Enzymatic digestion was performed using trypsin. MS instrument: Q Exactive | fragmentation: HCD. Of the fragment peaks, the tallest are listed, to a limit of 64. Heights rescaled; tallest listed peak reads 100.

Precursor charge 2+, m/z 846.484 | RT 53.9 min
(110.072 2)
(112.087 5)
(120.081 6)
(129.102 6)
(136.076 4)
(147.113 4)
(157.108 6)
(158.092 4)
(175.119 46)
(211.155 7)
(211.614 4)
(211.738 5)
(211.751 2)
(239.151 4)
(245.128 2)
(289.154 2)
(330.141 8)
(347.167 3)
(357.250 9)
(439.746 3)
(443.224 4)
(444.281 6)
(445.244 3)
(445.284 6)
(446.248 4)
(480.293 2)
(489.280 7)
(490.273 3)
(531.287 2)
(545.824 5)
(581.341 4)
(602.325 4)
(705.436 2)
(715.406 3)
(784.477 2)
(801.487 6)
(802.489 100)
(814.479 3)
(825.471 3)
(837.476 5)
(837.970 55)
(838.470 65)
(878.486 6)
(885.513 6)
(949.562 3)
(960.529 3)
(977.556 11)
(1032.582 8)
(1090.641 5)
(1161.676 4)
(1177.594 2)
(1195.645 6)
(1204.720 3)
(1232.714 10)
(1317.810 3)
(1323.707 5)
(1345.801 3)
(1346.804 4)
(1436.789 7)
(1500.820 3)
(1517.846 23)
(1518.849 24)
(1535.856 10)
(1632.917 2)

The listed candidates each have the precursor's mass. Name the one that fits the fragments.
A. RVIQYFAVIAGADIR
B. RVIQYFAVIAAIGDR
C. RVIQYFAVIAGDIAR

Candidate B, RVIQYFAVIAAIGDR. The b and y ion matches total 20 for A, 23 for B and 20 for C.

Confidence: secure
Assigned peaks: 112.09 is Imm-R-NH3 | 120.08 is Imm-F | 136.08 is Imm-Y | 157.11 is y1-H2O | 158.09 is y1-NH3 | 175.12 is y1 | 239.15 is b2-NH3 | 330.14 is y3-NH3 | 347.17 is y3 | 439.75 is b7++ | 443.22 is y4-NH3 | 480.29 is b4-NH3 | 489.28 is b8++ | 531.29 is y5 | 545.82 is b9++ | 581.34 is b10++ | 602.33 is y6 | 715.41 is y7 | 814.48 is y8 | 837.48 is precursor-H2O++ | 837.97 is precursor-NH3++ | 838.47 is precursor-NH3++ 13C | 878.49 is b7 | 885.51 is y9 | 949.56 is a8 | 960.53 is b8-NH3 | 977.56 is b8 | 1032.58 is y10 | 1090.64 is b9 | 1161.68 is b10 | 1195.65 is y11 | 1204.72 is a11 | 1232.71 is b11 | 1317.81 is a12 | 1323.71 is y12 | 1345.80 is b12 | 1346.80 is b12 13C | 1436.79 is y13 | 1500.82 is b14-NH3 | 1517.85 is b14 | 1518.85 is b14 13C | 1535.86 is y14